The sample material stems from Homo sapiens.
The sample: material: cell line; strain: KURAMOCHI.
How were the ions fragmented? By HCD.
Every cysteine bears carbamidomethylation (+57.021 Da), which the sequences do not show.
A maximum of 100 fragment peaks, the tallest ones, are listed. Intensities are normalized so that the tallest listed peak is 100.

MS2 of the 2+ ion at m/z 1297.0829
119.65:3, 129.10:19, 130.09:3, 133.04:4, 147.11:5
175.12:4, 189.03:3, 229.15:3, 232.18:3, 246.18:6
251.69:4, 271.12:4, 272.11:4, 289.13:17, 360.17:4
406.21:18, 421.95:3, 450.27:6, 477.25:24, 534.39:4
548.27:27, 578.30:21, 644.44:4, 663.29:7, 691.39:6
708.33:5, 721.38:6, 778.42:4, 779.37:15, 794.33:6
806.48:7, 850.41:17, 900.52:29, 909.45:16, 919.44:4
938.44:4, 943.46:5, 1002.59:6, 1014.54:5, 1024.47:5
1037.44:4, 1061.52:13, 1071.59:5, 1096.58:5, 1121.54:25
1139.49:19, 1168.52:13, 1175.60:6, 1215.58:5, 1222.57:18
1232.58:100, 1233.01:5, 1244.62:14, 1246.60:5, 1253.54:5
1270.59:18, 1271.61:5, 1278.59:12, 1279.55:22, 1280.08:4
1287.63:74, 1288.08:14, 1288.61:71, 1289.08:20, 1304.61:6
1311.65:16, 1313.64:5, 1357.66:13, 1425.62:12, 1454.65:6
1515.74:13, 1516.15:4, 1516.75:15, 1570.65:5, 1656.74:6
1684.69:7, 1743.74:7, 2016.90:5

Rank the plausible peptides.
KGGSYSQAASSDSAQGSDMSLTACKV (confidence 0.99)

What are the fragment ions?
133.04  immonium C(cam)
229.15  y2-NH3
246.18  y2
360.17  internal ACK
406.21  y3
477.25  y4
578.30  y5
691.39  y6
708.33  b7
778.42  y7
779.37  b8
850.41  b9
909.45  y8
919.44  b10-H2O
1024.47  b11
1139.49  b12
1168.52  y11
1233.01  y25²⁺
1278.59  y12-H2O
1279.55  b14-H2O
1288.08  precursor-H2O²⁺
1425.62  b15
1454.65  y14
1656.74  y16
1684.69  b18
1743.74  y17

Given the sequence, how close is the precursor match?
Using the theoretical m/z of 1297.0789, one obtains an error of +3.1 ppm.

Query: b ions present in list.
b7, b8, b9, b11, b12, b15 and b18.

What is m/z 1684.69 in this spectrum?
The ion at m/z 1684.69 is b18, corresponding to the first 18 residues (KGGSYSQAASSDSAQGSD), charge 1+.